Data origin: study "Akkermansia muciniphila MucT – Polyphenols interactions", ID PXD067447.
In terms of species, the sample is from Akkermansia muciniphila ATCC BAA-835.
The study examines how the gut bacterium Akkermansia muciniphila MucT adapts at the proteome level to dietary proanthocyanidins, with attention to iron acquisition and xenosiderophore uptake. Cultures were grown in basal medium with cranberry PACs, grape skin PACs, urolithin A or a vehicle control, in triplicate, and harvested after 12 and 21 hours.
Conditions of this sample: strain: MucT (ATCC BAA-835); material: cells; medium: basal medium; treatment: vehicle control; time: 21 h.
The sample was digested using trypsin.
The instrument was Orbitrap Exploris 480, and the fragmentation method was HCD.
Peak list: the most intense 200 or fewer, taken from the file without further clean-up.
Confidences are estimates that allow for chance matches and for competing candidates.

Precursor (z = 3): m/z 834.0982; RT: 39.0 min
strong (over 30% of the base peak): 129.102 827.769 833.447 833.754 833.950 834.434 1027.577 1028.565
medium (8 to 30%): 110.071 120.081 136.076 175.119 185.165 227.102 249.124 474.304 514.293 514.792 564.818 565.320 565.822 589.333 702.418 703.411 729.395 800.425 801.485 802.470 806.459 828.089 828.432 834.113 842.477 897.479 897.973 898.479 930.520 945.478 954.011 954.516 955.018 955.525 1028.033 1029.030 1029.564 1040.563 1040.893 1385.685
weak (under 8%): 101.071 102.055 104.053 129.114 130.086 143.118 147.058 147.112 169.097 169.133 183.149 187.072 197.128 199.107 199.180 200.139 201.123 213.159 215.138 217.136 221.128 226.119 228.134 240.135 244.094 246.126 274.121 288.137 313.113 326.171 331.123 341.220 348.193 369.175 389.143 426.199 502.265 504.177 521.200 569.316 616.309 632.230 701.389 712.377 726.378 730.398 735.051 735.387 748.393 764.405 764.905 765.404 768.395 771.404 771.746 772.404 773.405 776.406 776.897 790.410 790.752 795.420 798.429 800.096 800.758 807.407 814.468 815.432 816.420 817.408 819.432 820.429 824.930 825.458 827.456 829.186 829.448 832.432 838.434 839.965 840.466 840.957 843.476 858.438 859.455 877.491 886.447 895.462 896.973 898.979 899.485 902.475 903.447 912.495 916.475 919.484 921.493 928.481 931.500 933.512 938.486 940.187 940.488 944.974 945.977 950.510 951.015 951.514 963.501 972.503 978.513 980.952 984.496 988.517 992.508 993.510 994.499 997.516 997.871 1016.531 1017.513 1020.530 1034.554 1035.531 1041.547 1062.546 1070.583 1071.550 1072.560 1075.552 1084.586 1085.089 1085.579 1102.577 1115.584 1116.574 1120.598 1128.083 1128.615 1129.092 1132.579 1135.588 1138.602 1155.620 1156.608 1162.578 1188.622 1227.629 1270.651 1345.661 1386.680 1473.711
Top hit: MEKINIIC(pam)VDDQPEVLDSVLR
ID confidence: 70%
Next best: none of these, probability 30%
Neutral mass: 2499.273 Da
Interpreted peaks: y9 at 1027.577, y9^2 at 514.293, y7 at 801.485, precursor-H2O^3 at 828.089, y6 at 702.418, b7 at 842.477, b6 at 729.395, y1 at 175.119, y8 at 930.520, y5 at 589.333, y4 at 474.304, y9^2 13C at 514.792, y12 at 1385.685, b5 at 616.309, Imm-E at 102.055, Imm-Q at 101.071, y10-NH3 at 1138.602, y10-H2O^2 at 569.316, b7 13C at 843.476, Imm-M at 104.053, b6-NH3 at 712.377, b8 at 1016.531, y11 at 1270.651, b12 at 1473.711, b4 at 502.265, b6 13C at 730.398, b7-NH3 at 825.458, y19^2 at 1120.598, y10 at 1155.620, b9 at 1115.584, int. C(pam)VDD at 504.177, int. INI at 341.220, b11 at 1345.661, int. PEV at 326.171, Imm-R at 129.114, y12 13C at 1386.680, y15^2 at 886.447